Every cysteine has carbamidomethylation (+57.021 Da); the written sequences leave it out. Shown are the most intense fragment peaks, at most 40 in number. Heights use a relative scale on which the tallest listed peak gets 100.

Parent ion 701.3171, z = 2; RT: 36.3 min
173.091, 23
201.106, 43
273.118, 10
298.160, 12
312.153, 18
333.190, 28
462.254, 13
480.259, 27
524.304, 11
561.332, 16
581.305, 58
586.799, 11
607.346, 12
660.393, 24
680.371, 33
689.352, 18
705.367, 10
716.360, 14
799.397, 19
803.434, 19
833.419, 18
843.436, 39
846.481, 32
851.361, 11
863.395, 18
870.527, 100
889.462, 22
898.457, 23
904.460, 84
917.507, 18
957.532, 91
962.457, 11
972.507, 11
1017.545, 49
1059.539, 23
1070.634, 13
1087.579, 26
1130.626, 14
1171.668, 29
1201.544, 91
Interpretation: AEGGEDYVTFWK
Estimated confidence: 99%
Modifications: none
Calculated mass: 1400.6248 Da
Mass error: -3.7 ppm
Matched intensity: 26%
Bond coverage: 6 of 11
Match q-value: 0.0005
Matched peaks:
- 173.091: a2
- 333.190: y2
- 480.259: y3
- 581.305: y4
- 680.371: y5
- 843.436: y6
- 1201.544: y10

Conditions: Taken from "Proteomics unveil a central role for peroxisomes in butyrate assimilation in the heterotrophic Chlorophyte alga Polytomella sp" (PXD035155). The sample was prepared from Polytomella sp. SAG 198.80. Sample conditions: strain: SAG 198.80; material: cells; medium: HAP medium with acetate (1 gC/L); time: exponential growth phase. Proteolytic enzyme: trypsin. Acquisition instrument: Q Exactive HF.